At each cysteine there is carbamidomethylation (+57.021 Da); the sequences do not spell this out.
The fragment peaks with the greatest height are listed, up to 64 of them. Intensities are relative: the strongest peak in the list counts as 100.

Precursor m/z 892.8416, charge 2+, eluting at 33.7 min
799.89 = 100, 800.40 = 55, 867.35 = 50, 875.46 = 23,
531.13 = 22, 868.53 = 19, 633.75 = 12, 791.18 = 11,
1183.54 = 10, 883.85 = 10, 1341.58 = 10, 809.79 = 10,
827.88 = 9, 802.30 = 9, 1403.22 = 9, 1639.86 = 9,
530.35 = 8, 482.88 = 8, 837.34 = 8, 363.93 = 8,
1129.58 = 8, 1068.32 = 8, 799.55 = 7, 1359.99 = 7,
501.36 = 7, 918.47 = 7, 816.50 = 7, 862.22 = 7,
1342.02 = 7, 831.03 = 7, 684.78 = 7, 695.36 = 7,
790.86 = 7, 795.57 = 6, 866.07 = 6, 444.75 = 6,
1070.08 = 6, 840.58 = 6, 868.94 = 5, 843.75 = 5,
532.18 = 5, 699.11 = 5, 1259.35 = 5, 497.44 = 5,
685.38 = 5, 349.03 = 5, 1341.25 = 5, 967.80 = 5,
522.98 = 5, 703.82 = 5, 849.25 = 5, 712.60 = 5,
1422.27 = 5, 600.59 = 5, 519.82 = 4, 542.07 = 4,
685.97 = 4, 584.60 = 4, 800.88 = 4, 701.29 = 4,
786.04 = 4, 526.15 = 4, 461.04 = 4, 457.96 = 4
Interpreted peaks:
m/z 867.35: y8
m/z 1068.32: y10
m/z 1183.54: y11
m/z 1341.58: y13
m/z 799.89: y15^2
m/z 501.36: b5
m/z 918.47: b9
m/z 695.36: y6-18
m/z 849.25: y8-18
m/z 633.75: y12-18^2
m/z 699.11: b7-18
m/z 883.85: precursor-18^2
m/z 868.53: y8 isotope
Proposed sequence: GEPCGTDSNPGEGYGCK (secure)
Formula: C70H105N21O30S2; Matched intensity: 39%; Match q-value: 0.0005; From protein: Uncharacterized protein (AB1Y20_023133, A0AB34JD76); Location: 329-345; Measured neutral mass: 1783.669 Da

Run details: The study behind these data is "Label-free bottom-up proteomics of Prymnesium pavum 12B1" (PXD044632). organism=Prymnesium parvum. Sample details: strain: 12B1; material: lyophilized cell pellet; extract: tryptic peptides (urea/SDS lysate). Digestion: trypsin. Instrument used: Orbitrap Fusion. Fragmentation used: CID. Low-resolution MS/MS; allow 0.5 m/z on fragment masses.